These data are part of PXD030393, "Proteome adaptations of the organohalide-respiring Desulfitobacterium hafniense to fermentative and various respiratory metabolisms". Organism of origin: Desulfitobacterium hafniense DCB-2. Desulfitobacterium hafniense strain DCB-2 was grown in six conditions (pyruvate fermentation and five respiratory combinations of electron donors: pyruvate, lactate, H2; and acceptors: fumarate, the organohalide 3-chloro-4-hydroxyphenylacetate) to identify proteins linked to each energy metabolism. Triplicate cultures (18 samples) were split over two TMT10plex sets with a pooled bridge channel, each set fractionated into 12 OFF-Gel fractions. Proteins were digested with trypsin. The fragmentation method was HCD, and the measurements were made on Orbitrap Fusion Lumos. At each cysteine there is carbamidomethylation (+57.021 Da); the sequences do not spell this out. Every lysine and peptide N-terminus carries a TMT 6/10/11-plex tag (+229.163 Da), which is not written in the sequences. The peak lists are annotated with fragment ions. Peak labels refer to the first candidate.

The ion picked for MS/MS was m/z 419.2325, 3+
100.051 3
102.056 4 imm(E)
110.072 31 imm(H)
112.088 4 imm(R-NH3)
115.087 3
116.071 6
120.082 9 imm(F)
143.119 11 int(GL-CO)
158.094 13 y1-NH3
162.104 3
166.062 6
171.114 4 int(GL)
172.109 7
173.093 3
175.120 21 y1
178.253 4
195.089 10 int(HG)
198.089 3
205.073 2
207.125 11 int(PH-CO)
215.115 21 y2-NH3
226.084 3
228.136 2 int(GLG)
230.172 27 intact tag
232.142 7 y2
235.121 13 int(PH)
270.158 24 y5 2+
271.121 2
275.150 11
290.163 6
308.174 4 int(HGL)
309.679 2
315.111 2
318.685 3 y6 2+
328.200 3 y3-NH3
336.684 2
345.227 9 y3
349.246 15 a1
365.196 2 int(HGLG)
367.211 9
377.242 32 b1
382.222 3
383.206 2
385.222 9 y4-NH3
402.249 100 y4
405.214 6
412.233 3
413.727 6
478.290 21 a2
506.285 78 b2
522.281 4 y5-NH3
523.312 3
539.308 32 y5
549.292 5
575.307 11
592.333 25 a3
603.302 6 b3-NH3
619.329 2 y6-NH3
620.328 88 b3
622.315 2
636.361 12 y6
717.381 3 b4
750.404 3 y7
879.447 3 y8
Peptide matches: {"FENPHGLGR": "very strong, 99%"}
Molecular formula: C53[13C]4H87N16[15N]O15
Error: +6.7 ppm
Matched intensity: 85%
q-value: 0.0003
From protein: Bifunctional protein GlmU (glmU, B8FY55)
Specificity: one end was not made by the enzyme
Order not shown by the fragments: none